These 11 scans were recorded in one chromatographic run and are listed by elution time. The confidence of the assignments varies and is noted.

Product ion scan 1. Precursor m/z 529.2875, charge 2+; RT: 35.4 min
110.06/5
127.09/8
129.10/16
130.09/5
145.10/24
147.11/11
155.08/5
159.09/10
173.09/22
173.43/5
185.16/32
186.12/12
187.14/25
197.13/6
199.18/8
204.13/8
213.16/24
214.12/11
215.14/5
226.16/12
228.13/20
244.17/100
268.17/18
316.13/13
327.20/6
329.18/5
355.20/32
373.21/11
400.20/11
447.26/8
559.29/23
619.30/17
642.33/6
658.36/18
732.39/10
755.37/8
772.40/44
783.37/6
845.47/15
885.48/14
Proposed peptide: ATINVWEPK (0.50); or ATLNVWEPK (0.50)
I/L variants: identical fragment masses.
Matched peaks, taking the likeliest candidate: 129.10 = y1-H2O | 130.09 = y1-NH3 | 145.10 = a2 | 147.11 = y1 | 155.08 = b2-H2O | 159.09 = imm. W | 173.09 = b2 | 186.12 = NV-CO internal | 187.14 = TI-CO internal | 197.13 = TI-H2O internal | 214.12 = NV internal | 215.14 = TI internal | 226.16 = y2-H2O | 228.13 = IN internal | 244.17 = y2 | 268.17 = b3-H2O | 316.13 = WE internal | 327.20 = INV internal | 329.18 = TIN internal | 355.20 = y3-H2O | 373.21 = y3 | 400.20 = NVW internal | 559.29 = y4 | 658.36 = y5 | 755.37 = y6-NH3 | 772.40 = y6 | 885.48 = y7

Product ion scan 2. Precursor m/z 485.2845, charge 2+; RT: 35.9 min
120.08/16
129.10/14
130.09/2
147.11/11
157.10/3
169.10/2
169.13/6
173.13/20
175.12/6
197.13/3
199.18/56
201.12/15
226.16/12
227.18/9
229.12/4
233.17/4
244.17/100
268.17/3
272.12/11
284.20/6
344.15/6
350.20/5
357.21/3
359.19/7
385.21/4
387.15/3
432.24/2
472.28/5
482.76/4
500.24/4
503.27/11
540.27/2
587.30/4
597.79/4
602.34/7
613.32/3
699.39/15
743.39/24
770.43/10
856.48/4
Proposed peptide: IIGVDIDPK (0.99)
Mass error: +0.2 ppm
Explained intensity: 66%
Matched peaks: 129.10 = y1-H2O | 130.09 = y1-NH3 | 147.11 = y1 | 157.10 = GV internal | 199.18 = a2 | 226.16 = y2-H2O | 227.18 = b2 | 229.12 = DI internal | 244.17 = y2 | 272.12 = GVD internal | 284.20 = b3 | 344.15 = DID internal | 359.19 = y3 | 385.21 = IGVD internal | 472.28 = y4 | 587.30 = y5 | 743.39 = y7 | 856.48 = y8
Likely co-fragmented peptide: SIAPVAWAR, 2+, precursor 485.78. Ions: 175.12 = y1 | 201.12 = b2 | 432.24 = y3 | 503.27 = y4 | 602.34 = y5 | 699.39 = y6 | 770.43 = y7

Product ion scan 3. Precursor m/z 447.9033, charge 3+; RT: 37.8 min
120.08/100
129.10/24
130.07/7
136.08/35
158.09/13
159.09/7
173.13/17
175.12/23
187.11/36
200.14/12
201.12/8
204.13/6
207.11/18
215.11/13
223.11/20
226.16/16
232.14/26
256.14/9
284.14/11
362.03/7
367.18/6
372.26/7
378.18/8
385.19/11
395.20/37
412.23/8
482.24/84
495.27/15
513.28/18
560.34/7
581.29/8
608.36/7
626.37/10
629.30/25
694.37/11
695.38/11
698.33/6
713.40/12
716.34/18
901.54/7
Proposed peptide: KPWTLSFSYGR (0.99)
Mass error: +0.3 ppm
Explained intensity: 77%
Matched peaks: 120.08 = imm. F | 136.08 = imm. Y | 158.09 = y1-NH3 | 159.09 = imm. W | 173.13 = LS-CO internal | 175.12 = y1 | 201.12 = LS internal | 215.11 = y2-NH3 | 226.16 = b2 | 232.14 = y2 | 256.14 = PW-CO internal | 284.14 = PW internal | 367.18 = PWT-H2O internal | 378.18 = y3-NH3 | 385.19 = PWT internal | 395.20 = y3 | 412.23 = b3 | 482.24 = y4 | 495.27 = b4-H2O | 513.28 = b4 | 608.36 = b5-H2O | 626.37 = b5 | 629.30 = y5 | 695.38 = b6-H2O | 698.33 = y6-H2O | 713.40 = b6 | 716.34 = y6

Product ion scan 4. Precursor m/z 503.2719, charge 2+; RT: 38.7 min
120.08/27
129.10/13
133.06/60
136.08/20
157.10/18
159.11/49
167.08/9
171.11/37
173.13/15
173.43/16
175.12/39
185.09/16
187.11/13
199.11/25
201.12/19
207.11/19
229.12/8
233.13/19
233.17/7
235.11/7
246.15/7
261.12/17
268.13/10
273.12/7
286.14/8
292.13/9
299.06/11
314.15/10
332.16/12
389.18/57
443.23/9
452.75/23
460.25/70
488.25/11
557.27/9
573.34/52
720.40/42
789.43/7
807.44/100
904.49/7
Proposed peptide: TPSFLGLDR (0.99)
Mass error: +0.2 ppm
Explained intensity: 64%
Matched peaks: 120.08 = imm. F | 157.10 = PS-CO internal | 167.08 = PS-H2O internal | 171.11 = a2 | 175.12 = y1 | 185.09 = PS internal | 199.11 = b2 | 201.12 = LD-CO internal | 207.11 = SF-CO internal | 229.12 = LD internal | 235.11 = SF internal | 268.13 = b3-H2O | 273.12 = y2-NH3 | 286.14 = b3 | 314.15 = PSF-H2O internal | 332.16 = PSF internal | 443.23 = y4-NH3 | 452.75 = y8^2 | 460.25 = y4 | 573.34 = y5 | 720.40 = y6 | 789.43 = y7-H2O | 807.44 = y7 | 904.49 = y8

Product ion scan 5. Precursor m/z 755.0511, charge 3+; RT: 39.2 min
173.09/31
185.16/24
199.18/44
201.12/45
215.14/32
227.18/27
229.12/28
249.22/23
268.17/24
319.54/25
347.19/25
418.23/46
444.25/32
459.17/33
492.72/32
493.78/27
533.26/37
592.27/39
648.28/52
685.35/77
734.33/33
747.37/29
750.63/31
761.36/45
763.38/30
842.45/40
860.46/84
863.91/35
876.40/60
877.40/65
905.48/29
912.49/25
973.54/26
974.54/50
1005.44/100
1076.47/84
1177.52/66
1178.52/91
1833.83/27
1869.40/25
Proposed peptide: ILKESGMTIITAEDLDDAAEK (0.99)
Mass error: +0.6 ppm
Explained intensity: 63%
Matched peaks: 173.09 = TA internal | 199.18 = a2 | 201.12 = DL-CO internal | 215.14 = TI internal | 227.18 = b2 | 229.12 = DL internal | 347.19 = y3 | 418.23 = y4 | 459.17 = DLDD internal | 533.26 = y5 | 648.28 = y6 | 761.36 = y7 | 842.45 = b8-H2O | 860.46 = b8 | 876.40 = y8 | 877.40 = y8 M+1 | 973.54 = b9 | 1005.44 = y9 | 1076.47 = y10 | 1177.52 = y11 | 1178.52 = y11 M+1

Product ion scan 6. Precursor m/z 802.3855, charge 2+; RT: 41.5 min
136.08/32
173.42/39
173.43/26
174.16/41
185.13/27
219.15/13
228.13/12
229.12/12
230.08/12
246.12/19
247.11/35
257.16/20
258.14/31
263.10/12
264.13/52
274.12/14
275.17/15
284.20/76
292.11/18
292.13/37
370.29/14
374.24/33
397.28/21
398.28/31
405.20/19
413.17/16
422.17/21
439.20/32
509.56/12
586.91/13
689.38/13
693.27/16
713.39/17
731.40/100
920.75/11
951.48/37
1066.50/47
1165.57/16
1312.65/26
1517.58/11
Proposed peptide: QYFVDFDDTVVQK (0.99)
Mass error: -0.1 ppm
Explained intensity: 41%
Matched peaks: 136.08 = imm. Y | 257.16 = y2-H2O | 258.14 = y2-NH3 | 264.13 = a2 | 274.12 = b2-H2O | 275.17 = y2 | 292.13 = b2 | 374.24 = y3 | 422.17 = b3-NH3 | 439.20 = b3 | 689.38 = y6 | 951.48 = y8 | 1066.50 = y9 | 1165.57 = y10 | 1312.65 = y11

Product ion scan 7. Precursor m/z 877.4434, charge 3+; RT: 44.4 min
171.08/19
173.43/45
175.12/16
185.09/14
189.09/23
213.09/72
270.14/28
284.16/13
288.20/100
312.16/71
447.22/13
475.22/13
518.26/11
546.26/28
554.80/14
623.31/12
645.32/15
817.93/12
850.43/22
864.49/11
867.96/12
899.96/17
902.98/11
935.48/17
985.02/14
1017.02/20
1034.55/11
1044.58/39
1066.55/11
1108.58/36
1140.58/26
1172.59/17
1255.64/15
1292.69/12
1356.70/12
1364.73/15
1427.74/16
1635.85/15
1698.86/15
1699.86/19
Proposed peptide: TSVPDVYAVGDVATFPM(+15.99)KLYGDIR (0.90)
Mass error: -0.5 ppm
Explained intensity: 68%
Matched peaks: 171.08 = b2-H2O | 175.12 = y1 | 185.09 = PD-CO internal | 189.09 = b2 | 213.09 = PD internal | 270.14 = b3-H2O | 284.16 = SVP internal | 288.20 = y2 | 312.16 = VPD internal | 475.22 = PDVY internal | 546.26 = PDVYA internal | 554.80 = y9^2 | 623.31 = y5 | 645.32 = PDVYAV internal | 864.49 = y7 | 1044.58 = y9-CH4SO | 1108.58 = y9 | 1255.64 = y10 | 1292.69 = y11-CH4SO | 1356.70 = y11 | 1427.74 = y12 | 1698.86 = y15 | 1699.86 = y15 M+1

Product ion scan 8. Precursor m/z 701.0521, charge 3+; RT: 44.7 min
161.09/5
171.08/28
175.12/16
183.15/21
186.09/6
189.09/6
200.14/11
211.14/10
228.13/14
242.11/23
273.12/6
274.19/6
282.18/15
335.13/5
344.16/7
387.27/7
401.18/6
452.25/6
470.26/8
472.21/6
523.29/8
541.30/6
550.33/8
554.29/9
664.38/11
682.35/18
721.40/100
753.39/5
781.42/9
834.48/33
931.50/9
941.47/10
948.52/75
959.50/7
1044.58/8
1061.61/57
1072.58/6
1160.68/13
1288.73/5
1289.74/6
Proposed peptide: TSAPIASGQQVLNIGNYLVR (0.99)
Mass error: +0.8 ppm
Explained intensity: 92%
Matched peaks: 161.09 = a2 | 171.08 = b2-H2O | 175.12 = y1 | 183.15 = PI-CO internal | 186.09 = GQ internal | 189.09 = b2 | 200.14 = QV-CO internal | 211.14 = PI internal | 228.13 = QV internal | 242.11 = b3-H2O | 273.12 = SGQ internal | 274.19 = y2 | 282.18 = API internal | 335.13 = GNY internal | 344.16 = ASGQ internal | 387.27 = y3 | 401.18 = SGQQ internal | 452.25 = b5-H2O | 470.26 = b5 | 523.29 = b6-H2O | 541.30 = b6 | 550.33 = y4 | 554.29 = PIASGQ internal | 664.38 = y5 | 721.40 = y6 | 834.48 = y7 | 931.50 = y8-NH3 | 941.47 = b10 | 948.52 = y8 | 1044.58 = y9-NH3 | 1061.61 = y9 | 1160.68 = y10 | 1288.73 = y11 | 1289.74 = y11 M+1

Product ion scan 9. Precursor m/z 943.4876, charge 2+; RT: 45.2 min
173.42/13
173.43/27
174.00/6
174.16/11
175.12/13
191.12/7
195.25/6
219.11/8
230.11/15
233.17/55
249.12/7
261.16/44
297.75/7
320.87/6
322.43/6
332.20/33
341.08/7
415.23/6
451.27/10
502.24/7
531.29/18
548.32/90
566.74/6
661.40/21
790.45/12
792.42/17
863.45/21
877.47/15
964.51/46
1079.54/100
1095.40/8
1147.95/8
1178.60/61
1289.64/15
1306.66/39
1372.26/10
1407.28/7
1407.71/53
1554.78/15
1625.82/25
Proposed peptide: FIAFTQVDSSEIPLYR (0.99)
Mass error: -0.8 ppm
Explained intensity: 80%
Matched peaks: 175.12 = y1 | 191.12 = AF-CO internal | 219.11 = AF internal | 230.11 = TQ internal | 233.17 = a2 | 249.12 = FT internal | 261.16 = b2 | 332.20 = b3 | 451.27 = y3 | 531.29 = y4-NH3 | 548.32 = y4 | 661.40 = y5 | 790.45 = y6 | 877.47 = y7 | 964.51 = y8 | 1079.54 = y9 | 1178.60 = y10 | 1289.64 = y11-NH3 | 1306.66 = y11 | 1407.71 = y12 | 1554.78 = y13 | 1625.82 = y14

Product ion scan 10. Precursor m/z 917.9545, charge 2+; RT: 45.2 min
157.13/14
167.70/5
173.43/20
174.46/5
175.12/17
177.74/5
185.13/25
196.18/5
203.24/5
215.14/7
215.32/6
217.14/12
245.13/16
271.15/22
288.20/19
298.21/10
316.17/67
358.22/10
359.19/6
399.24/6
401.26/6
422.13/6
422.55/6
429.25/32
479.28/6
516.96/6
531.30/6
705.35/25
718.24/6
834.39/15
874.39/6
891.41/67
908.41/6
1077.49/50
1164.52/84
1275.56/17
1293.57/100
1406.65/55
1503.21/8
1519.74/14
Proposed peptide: ALMLIESWGESSNELR (0.99)
Mass error: +0.7 ppm
Explained intensity: 82%
Matched peaks: 157.13 = a2 | 175.12 = y1 | 185.13 = b2 | 217.14 = LM-CO internal | 245.13 = LM internal | 288.20 = y2 | 316.17 = b3 | 358.22 = LML internal | 399.24 = y3-H2O | 401.26 = a4 | 429.25 = b4 | 705.35 = y6 | 834.39 = y7 | 874.39 = y8-NH3 | 891.41 = y8 | 1077.49 = y9 | 1164.52 = y10 | 1275.56 = y11-H2O | 1293.57 = y11 | 1406.65 = y12 | 1519.74 = y13

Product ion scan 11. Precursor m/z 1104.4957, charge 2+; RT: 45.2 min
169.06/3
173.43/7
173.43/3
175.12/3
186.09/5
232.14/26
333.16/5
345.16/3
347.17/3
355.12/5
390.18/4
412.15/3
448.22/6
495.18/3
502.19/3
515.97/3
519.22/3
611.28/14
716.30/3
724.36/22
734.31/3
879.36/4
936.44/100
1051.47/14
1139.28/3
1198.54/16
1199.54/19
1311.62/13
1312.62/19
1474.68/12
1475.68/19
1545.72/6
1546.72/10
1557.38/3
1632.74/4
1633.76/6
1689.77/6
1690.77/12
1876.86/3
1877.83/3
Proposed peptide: FGQGEGSAYLFDPDIYTDGR (0.99)
Mass error: -1.8 ppm
Explained intensity: 90%
Matched peaks: 175.12 = y1 | 186.09 = GQ internal | 232.14 = y2 | 333.16 = b3 | 347.17 = y3 | 390.18 = b4 | 448.22 = y4 | 502.19 = b5-NH3 | 519.22 = b5 | 611.28 = y5 | 716.30 = b8-H2O | 724.36 = y6 | 734.31 = b8 | 879.36 = b9-H2O | 936.44 = y8 | 1051.47 = y9 | 1198.54 = y10 | 1199.54 = y10 M+1 | 1311.62 = y11 | 1312.62 = y11 M+1 | 1474.68 = y12 | 1475.68 = y12 M+1 | 1545.72 = y13 | 1546.72 = y13 M+1 | 1632.74 = y14 | 1633.76 = y14 M+1 | 1689.77 = y15 | 1690.77 = y15 M+1

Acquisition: Enzyme: trypsin. Spectra were acquired by HCD fragmentation; the instrument was Orbitrap Fusion.